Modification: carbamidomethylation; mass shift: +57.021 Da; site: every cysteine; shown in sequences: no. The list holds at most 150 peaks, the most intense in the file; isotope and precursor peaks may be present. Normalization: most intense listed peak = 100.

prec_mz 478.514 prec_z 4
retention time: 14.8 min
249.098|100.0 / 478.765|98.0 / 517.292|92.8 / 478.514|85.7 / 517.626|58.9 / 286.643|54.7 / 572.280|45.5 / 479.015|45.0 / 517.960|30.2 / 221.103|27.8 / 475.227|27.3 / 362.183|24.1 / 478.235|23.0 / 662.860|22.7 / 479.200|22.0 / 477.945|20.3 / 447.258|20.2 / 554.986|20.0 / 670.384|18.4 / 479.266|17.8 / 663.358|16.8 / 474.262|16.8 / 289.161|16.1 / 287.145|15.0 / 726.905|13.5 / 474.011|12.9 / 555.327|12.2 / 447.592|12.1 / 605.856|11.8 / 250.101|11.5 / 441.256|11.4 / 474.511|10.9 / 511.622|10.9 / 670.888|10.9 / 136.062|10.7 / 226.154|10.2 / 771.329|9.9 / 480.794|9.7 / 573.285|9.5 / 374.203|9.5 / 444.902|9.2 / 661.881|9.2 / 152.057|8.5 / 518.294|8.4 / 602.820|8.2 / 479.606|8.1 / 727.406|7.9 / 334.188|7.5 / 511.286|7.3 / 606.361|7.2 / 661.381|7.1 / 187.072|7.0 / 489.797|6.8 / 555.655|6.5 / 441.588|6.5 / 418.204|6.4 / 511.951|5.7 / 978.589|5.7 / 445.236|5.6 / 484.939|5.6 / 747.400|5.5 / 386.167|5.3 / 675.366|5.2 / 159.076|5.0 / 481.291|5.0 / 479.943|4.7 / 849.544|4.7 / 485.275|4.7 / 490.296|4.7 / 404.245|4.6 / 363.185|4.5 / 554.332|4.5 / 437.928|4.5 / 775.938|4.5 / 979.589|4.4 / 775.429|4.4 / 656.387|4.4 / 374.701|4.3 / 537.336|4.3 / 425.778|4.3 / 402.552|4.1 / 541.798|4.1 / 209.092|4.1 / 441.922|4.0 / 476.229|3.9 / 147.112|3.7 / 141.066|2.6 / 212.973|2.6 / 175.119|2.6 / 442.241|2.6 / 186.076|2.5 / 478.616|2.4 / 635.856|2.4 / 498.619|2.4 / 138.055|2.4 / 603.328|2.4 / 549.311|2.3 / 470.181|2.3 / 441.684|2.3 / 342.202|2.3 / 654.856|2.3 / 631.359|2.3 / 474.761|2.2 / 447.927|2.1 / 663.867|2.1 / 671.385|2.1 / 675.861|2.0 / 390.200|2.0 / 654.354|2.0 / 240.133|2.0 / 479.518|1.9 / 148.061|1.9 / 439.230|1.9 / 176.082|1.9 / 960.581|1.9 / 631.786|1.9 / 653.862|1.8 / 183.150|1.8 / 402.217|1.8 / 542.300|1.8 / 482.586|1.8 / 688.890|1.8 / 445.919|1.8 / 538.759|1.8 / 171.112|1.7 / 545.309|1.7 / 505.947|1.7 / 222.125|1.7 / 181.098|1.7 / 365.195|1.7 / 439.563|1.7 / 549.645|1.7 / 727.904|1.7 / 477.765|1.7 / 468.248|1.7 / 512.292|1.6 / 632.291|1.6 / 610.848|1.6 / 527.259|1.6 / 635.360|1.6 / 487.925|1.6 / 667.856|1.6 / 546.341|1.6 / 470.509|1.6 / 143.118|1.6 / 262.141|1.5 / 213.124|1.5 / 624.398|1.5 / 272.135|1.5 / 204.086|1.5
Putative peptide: [-17.0265]-QHLPKNKRPKEPGENR
Confidence: 99%
Modifications: cyclisation to pyroglutamate on the N-terminus
Calculated mass: 1910.0235 Da
Protein's organism: Homo sapiens
Order taken from the database: Q1-H2, N6-K10
Peak labels:
- 249.10: b2
- 478.77: parent⁴⁺+i
- 517.29: y13³⁺
- 478.51: parent⁴⁺
- 517.63: y13³⁺+i
- 286.64: y5²⁺
- 572.28: y5
- 479.02: parent⁴⁺+2i
- 517.96: y13³⁺+2i
- 221.10: a2
- 475.23: y4
- 362.18: b3
- 662.86: y11²⁺
- 447.26: b11³⁺
- 554.99: y14³⁺
- 670.38: b11²⁺
- 479.27: parent⁴⁺+3i
- 663.36: y11²⁺+i
- 474.26: parent-NH3⁴⁺
- 289.16: y2
- 287.15: y5²⁺+i
- 726.91: y12²⁺
- 474.01: parent-H2O⁴⁺
- 447.59: b11³⁺+i
- 605.86: b10²⁺
- 250.10: b2+i
- 474.51: parent-NH3⁴⁺+i
- 670.89: b11²⁺+i
- 226.15: PK internal
- 573.29: y5+i
- 661.88: b11-H2O²⁺+i
- 518.29: y13³⁺+3i
- 727.41: y12²⁺+i
- 334.19: a3
- 606.36: b10²⁺+i
- 661.38: b11-H2O²⁺
- 187.07: GE internal
- 418.20: y3
- 484.94: y12³⁺
- 159.08: GE-CO internal
- 485.28: y12³⁺+i
- 404.25: b10³⁺
- 363.19: b3+i
- 775.43: y13²⁺
- 476.23: y4+i
- 175.12: y1
- 442.24: y11³⁺
- 498.62: b13³⁺
- 474.76: parent-NH3⁴⁺+2i
- 447.93: b11³⁺+2i
- 671.39: b11²⁺+2i
- 727.90: y12²⁺+2i
- 624.40: PKNKR internal
- 272.14: y2-NH3

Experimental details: The sample was obtained from Homo sapiens. The sample: material: breast milk. Fragmentation type: HCD.